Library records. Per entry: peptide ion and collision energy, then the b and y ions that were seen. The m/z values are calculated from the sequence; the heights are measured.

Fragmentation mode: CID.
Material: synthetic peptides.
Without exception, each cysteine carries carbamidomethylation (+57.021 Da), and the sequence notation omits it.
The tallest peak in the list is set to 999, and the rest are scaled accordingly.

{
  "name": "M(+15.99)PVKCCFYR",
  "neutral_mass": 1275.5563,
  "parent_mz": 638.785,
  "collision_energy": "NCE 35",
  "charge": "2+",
  "x": [236.633, 245.095, 316.648, 338.182, 344.164, 467.207, 470.198, 472.259, 485.251, 516.741, 551.730, 565.268, 632.289, 645.281, 792.320, 805.312, 933.407, 939.389, 1032.475, 1102.452, 1129.528],
  "int": [30, 90, 10, 90, 190, 200, 20, 80, 90, 260, 50, 350, 150, 180, 10, 999, 719, 20, 170, 60, 90],
  "ion": ["b4(2+)", "b2", "b5(2+)", "y2", "b3", "y6(2+)", "b7(2+)", "b4", "y3", "y7(2+)", "b8(2+)", "y8(2+)", "b5", "y4", "b6", "y5", "y6", "b7", "y7", "b8", "y8"]
}

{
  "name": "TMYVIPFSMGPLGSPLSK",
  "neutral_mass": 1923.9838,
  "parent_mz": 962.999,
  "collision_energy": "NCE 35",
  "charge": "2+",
  "x": [396.159, 428.250, 444.282, 495.227, 531.314, 537.287, 588.335, 608.311, 659.347, 701.419, 705.364, 715.889, 765.423, 798.472, 846.955, 852.432, 855.493, 912.475, 939.464, 986.534, 1070.505, 1073.566, 1127.526, 1220.634, 1317.687, 1337.663, 1394.685, 1430.771, 1481.717, 1529.840, 1691.854, 1692.903, 1778.886],
  "int": [90, 10, 30, 140, 30, 20, 40, 160, 70, 20, 30, 50, 30, 170, 100, 50, 190, 50, 100, 60, 80, 60, 40, 70, 999, 30, 20, 90, 50, 20, 10, 20, 20],
  "ion": ["b3", "y9(2+)", "y4", "b4", "y5", "y11(2+)", "y6", "b5", "y13(2+)", "y7", "b6", "y14(2+)", "y15(2+)", "y8", "y16(2+)", "b7", "y9", "y17(2+)", "b8", "y10", "b9", "y11", "b10", "y12", "y13", "b12", "b13", "y14", "b14", "y15", "b16", "y16", "b17"]
}

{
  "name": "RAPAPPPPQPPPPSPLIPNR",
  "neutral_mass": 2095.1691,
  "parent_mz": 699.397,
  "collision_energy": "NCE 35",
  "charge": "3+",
  "x": [295.674, 344.200, 386.215, 396.235, 456.756, 493.288, 495.790, 505.283, 544.317, 553.809, 590.341, 592.843, 602.335, 687.394, 753.925, 850.978, 855.988, 912.505, 935.023, 961.536, 990.573, 1087.626, 1184.679],
  "int": [10, 20, 30, 40, 70, 20, 30, 60, 20, 30, 20, 999, 20, 70, 10, 30, 90, 699, 10, 10, 20, 40, 70],
  "ion": ["b6(2+)", "b7(2+)", "y3", "b4", "b9(2+)", "b5", "y9(2+)", "b10(2+)", "y10(2+)", "b11(2+)", "b6", "y11(2+)", "b12(2+)", "b7", "y14(2+)", "y16(2+)", "b17(2+)", "b9", "y18(2+)", "b19(2+)", "y9", "y10", "y11"]
}

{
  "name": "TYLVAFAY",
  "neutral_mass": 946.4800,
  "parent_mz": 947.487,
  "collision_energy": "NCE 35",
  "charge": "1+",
  "x": [378.202, 471.224, 477.271, 548.308, 570.292, 683.376, 695.376, 766.413],
  "int": [40, 40, 60, 180, 50, 50, 569, 999],
  "ion": ["b3", "y4", "b4", "b5", "y5", "y6", "b6", "b7"]
}

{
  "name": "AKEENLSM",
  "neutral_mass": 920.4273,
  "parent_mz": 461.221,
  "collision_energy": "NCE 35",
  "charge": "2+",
  "x": [150.058, 200.139, 237.090, 329.182, 350.174, 386.695, 572.267, 685.352, 722.303, 772.384],
  "int": [342, 171, 685, 57, 171, 228, 228, 799, 200, 999],
  "ion": ["y1", "b2", "y2", "b3", "y3", "b7(2+)", "b5", "b6", "y6", "b7"]
}